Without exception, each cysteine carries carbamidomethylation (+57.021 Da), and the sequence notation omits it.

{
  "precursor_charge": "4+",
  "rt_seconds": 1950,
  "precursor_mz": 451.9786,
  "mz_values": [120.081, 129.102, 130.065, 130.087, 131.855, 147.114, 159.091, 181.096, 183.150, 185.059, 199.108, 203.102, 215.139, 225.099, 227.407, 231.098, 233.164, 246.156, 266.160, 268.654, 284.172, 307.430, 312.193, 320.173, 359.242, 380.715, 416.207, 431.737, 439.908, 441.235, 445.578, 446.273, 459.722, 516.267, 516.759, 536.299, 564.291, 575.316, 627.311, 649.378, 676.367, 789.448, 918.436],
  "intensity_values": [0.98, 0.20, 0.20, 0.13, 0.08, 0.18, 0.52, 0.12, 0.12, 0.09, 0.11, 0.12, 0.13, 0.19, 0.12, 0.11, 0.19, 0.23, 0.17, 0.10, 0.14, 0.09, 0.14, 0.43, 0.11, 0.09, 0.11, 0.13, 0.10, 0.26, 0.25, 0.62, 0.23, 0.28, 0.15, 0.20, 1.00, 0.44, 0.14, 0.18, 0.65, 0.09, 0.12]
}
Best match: PTLEWFLSHCHIHK
P(correct): 99%
Calculated monoisotopic mass: 1803.8879 Da; Source protein: cAMP-activated global transcriptional regulator CRP (crp, P0ACK0); Observed mass: 1803.885 Da; Termini: one end was not made by the enzyme; Residues the ladder does not order: P1-T2, H9-I12
Assigned peaks: Imm-F 120.081, y1-H2O 129.102, y1-NH3 130.087, y1 147.114, Imm-W 159.091, b2-H2O 181.096, b2 199.108, y2-H2O 266.160, y2 284.172, b3 312.193, y6++ 416.207, b4 441.235, y7++ 459.722, y8++ 516.267, b5 627.311, y7 918.436

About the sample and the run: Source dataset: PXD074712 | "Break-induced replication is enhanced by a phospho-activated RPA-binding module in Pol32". Organisms in this study: Escherichia coli and Saccharomyces cerevisiae. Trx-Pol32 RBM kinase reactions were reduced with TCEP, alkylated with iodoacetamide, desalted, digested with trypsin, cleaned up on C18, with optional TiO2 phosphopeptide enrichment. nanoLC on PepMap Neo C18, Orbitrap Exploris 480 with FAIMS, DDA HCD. Digested with trypsin. Acquisition: HCD on Orbitrap Exploris 480.